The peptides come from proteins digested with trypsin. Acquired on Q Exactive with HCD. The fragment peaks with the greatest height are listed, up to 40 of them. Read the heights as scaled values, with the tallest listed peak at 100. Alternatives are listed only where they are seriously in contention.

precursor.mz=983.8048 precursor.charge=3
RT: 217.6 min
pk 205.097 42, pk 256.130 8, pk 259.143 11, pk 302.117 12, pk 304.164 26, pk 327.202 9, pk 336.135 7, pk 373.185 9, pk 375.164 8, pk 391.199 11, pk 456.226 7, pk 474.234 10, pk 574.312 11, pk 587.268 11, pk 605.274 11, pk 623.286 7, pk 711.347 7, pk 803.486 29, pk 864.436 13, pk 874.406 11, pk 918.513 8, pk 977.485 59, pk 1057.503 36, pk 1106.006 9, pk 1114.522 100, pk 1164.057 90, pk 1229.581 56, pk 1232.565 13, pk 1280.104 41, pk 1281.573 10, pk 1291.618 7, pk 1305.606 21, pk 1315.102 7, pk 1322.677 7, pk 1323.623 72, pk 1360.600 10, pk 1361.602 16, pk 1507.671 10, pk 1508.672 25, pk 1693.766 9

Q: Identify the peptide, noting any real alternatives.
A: GFVSTMVNC[Carbamidomethyl]PEYIEAFGEDIVPYRR
Certainty: almost certain, 99%
Alternatives: n/a

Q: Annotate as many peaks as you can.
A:
205.097 → b2+
304.164 → b3+
373.185 → b4-H2O+
391.199 → b4+
474.234 → b5-H2O+
574.312 → y4-NH3+
605.274 → b6-H2O+
623.286 → b6+
803.486 → y6+
864.436 → y14++
918.513 → y7+
977.485 → y16++
1057.503 → y17++
1106.006 → y18-NH3++
1114.522 → y18++
1164.057 → y19++
1229.581 → y20++
1280.104 → y21++
1315.102 → y22-NH3++
1322.677 → y11+
1323.623 → y22++

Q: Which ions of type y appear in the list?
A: y6, y7, y11, y14, y16, y17, y18, y19, y20, y21 and y22.

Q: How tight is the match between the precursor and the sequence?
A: The deviation from the calculated m/z of 983.8018 is +3.0 ppm.

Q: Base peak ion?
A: m/z 1114.522 = y18++; the last 18 residues (NCPEYIEAFGEDIVPYRR), charge 2+.